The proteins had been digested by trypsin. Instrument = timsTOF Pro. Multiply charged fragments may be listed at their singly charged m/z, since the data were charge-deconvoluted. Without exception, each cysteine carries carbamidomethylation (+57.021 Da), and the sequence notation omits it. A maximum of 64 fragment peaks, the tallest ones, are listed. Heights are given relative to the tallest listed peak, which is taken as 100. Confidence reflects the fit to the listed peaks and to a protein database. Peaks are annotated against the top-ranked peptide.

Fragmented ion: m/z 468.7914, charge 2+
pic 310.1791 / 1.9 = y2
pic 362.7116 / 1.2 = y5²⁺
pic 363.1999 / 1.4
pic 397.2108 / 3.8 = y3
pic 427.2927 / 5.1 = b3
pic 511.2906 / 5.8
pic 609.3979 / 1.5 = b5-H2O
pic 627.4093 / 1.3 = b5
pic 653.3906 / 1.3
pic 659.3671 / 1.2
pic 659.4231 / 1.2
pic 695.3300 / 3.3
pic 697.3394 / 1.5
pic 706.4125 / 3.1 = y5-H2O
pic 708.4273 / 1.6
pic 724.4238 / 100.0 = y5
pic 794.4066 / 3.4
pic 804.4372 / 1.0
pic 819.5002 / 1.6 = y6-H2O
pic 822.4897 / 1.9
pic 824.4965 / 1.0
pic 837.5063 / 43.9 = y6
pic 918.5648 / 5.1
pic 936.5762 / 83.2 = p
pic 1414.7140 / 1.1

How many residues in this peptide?
The peptide is 7 residues long.

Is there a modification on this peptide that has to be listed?
Yes, modified as follows: hydroxyisobutyrylation on K3.

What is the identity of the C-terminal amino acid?
K, that is, lysine.

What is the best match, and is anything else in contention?
VLK(hib)ISYK
Estimated probability: 90%

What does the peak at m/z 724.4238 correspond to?
The peak at m/z 724.4238 is assigned to y5, which represents the last 5 residues (KISYK), charge 1+.

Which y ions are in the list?
y2, y3, y5 and y6.

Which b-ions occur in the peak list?
b3 and b5.